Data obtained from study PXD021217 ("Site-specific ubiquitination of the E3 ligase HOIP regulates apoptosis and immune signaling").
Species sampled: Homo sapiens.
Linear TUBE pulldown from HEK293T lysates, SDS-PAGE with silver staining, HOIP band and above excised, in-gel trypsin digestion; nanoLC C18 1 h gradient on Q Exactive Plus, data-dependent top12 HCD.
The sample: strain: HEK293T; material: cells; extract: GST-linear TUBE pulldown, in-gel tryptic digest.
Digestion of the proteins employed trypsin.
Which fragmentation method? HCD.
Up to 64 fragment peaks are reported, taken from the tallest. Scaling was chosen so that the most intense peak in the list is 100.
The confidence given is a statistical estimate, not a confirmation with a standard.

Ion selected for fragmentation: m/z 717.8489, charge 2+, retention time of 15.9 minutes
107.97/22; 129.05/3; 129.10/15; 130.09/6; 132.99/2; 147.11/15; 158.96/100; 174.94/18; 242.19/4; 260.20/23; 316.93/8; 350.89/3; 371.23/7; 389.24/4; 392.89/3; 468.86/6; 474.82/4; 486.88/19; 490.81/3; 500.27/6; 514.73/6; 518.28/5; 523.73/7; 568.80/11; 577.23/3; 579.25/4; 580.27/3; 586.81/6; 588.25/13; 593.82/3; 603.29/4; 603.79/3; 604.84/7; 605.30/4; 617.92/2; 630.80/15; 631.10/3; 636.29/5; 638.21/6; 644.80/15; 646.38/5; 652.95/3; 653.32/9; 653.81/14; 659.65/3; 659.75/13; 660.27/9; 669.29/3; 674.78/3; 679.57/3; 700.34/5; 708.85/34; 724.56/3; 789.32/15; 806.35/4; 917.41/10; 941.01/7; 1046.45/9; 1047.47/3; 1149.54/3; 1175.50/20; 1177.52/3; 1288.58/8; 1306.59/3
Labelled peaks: 147.11: y1, 260.20: y2, 389.24: y3, 518.28: y4, 646.38: y5, 1149.54: y9, 653.32: y10++, 789.32: b6, 917.41: b7, 523.73: b8++, 1175.50: b9, 588.25: b9++, 1288.58: b10, 644.80: b10++, 129.10: y1-H2O, 130.09: y1-NH3, 242.19: y2-H2O, 371.23: y3-H2O, 500.27: y4-H2O, 514.73: b8-H2O++, 579.25: b9-H2O++, 708.85: precursor-H2O++
Candidate sequences:
- ERMNEEKEELK | 99%
Elemental formula: C58H99N17O23S | Precursor mass error: +0.8 ppm | Cleavages seen: 7 of 10 | Protein match: TNFAIP3-interacting protein 1 (TNIP1, Q15025)